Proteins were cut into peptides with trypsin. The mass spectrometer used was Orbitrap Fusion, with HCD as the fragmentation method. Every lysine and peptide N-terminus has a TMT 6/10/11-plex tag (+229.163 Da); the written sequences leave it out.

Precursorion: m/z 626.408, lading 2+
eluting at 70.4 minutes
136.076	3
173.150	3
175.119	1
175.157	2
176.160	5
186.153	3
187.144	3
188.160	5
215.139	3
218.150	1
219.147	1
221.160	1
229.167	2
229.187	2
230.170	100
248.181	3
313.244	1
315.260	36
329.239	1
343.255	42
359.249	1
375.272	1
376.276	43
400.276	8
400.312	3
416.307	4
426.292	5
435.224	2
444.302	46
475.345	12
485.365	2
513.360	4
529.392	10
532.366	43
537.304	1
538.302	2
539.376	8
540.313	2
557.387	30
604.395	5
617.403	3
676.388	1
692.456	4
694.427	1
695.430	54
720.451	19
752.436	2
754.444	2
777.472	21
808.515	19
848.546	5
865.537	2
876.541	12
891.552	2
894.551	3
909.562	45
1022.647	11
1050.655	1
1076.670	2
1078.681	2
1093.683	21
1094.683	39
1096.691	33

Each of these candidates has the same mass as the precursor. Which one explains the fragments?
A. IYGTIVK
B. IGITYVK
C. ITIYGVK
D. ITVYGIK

Option C.

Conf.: confident, 99%
Annotated peaks: 136.076 (imm. Y), 187.144 (int. TI-CO), 215.139 (int. TI), 230.170 (whole tag), 315.260 (a1+), 343.255 (b1+), 359.249 (y1-NH3+), 376.276 (y1+), 416.307 (a2+), 426.292 (b2-H2O+), 435.224 (int. TIYG), 444.302 (b2+), 475.345 (y2+), 529.392 (a3+), 532.366 (y3+), 539.376 (b3-H2O+), 557.387 (b3+), 617.403 (precursor-H2O++), 692.456 (a4+), 695.430 (y4+), 720.451 (b4+), 777.472 (b5+), 808.515 (y5+), 848.546 (a6+), 876.541 (b6+), 891.552 (y6-H2O+), 909.562 (y6+)